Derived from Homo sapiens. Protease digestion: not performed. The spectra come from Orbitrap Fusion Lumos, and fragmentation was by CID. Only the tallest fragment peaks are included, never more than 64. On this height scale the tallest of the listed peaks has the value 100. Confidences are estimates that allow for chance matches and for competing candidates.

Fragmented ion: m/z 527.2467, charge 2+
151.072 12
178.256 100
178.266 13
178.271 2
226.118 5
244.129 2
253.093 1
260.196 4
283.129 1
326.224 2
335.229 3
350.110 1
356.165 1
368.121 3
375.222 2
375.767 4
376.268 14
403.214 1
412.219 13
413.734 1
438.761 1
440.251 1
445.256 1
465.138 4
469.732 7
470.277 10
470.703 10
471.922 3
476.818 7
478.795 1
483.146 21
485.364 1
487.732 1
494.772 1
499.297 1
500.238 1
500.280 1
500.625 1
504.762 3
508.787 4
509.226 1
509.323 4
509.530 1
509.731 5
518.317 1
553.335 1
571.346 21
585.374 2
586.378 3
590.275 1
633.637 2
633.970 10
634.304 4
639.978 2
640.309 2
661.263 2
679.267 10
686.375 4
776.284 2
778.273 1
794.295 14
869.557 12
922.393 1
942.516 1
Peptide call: DDHDPVDKI (almost certain, 99%)
Elemental formula: C44H68N12O18; Mass error: +1.3 ppm; Backbone bonds with an ion: 7 of 8; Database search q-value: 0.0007; From protein: Heterogeneous nuclear ribonucleoproteins A2/B1 (HNRNPA2B1, P22626); Residues: 161-169; Protein's organism: Homo sapiens; Residues whose order the peaks leave open: P5-V6
Fragment ions: y5 571.346, b4 483.146, b7 794.295, y7^2 412.219, b6 679.267, y8^2 469.732, b4-H2O 465.138, y6 686.375, y2 260.196, b3 368.121, y3 375.222, b6-H2O 661.263, b7-H2O 776.284, b8 922.393, y5-H2O 553.335, internal-PVDK 440.251, y7-H2O^2 403.214, b3-H2O 350.110